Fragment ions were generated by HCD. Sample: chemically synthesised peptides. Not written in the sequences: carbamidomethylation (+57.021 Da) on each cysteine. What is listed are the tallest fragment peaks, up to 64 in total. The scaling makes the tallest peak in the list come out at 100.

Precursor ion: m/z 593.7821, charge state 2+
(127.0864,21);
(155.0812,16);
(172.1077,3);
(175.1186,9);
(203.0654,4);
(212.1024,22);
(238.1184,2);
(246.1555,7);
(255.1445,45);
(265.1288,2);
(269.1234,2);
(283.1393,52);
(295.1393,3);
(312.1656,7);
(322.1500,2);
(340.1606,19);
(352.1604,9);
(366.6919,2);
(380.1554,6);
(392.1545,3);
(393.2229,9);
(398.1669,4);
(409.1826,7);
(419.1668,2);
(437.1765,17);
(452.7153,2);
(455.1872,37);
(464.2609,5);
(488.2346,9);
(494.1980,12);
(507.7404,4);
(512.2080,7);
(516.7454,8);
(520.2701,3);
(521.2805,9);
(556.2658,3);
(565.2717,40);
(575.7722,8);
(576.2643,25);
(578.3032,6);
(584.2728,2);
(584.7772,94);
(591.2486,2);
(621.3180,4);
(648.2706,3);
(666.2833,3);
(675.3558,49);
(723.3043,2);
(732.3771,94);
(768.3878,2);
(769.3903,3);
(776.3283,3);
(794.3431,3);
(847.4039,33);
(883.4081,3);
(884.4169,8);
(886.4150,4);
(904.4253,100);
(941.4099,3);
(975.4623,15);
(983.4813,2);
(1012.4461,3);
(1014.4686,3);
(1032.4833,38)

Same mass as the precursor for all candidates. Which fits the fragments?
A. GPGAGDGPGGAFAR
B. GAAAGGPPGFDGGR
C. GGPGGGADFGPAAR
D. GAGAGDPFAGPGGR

Choose A, GPGAGDGPGGAFAR.

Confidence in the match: 99%
Assigned peaks:
y1+: 175.1186
y2+: 246.1555
y3+: 393.2229
y4+: 464.2609
y5+: 521.2805
y6+: 578.3032
y7+: 675.3558
y8+: 732.3771
y8++: 366.6919
y9+: 847.4039
y10+: 904.4253
y10++: 452.7153
y11+: 975.4623
y11++: 488.2346
y12+: 1032.4833
y12++: 516.7454
y13++: 565.2717
b2+: 155.0812
b3+: 212.1024
b4+: 283.1393
b5+: 340.1606
b6+: 455.1872
b7+: 512.2080
b9+: 666.2833
b10+: 723.3043
b11+: 794.3431
b12+: 941.4099
b13+: 1012.4461
y10-H2O+: 886.4150
y12-H2O+: 1014.4686
y12-H2O++: 507.7404
y13-H2O++: 556.2658
b4-H2O+: 265.1288
b5-H2O+: 322.1500
b6-H2O+: 437.1765
b7-H2O+: 494.1980
b8-H2O+: 591.2486
b9-H2O+: 648.2706
b11-H2O+: 776.3283
a2+: 127.0864
a4+: 255.1445
a5+: 312.1656
prec-H2O++: 584.7772
int. GPGG: 269.1234
int. PGAGD: 398.1669